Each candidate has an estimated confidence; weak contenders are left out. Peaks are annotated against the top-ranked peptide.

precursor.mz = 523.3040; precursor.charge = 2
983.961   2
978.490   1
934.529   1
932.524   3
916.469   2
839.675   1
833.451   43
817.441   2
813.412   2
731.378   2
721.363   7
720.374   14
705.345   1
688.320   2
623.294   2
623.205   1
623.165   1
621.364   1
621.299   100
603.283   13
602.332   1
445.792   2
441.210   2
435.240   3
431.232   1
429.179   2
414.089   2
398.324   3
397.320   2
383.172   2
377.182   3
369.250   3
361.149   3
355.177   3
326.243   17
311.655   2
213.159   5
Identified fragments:
y7 833.451
b2 213.159
y8 932.524
b6-NH3 621.364
Proposed sequence: IVEAKPNKF
How sure: probable
Modifications: none
Formula: C49H80N12O13
Calculated monoisotopic mass: 1044.5968 Da
Mass error: -3.2 ppm
Bonds covered: 2 of 8
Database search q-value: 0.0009
Source protein: MFS transporter (BKM63_19265, A0A1J7CF00)
Location: 405-413
Species: Flavobacterium johnsoniae
Precursor neutral mass: 1044.593 Da

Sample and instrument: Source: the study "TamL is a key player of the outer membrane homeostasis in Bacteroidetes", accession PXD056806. Taxonomy: Flavobacterium johnsoniae. The enzyme used for digestion was trypsin. Tandem mass spectra were obtained on timsTOF Pro.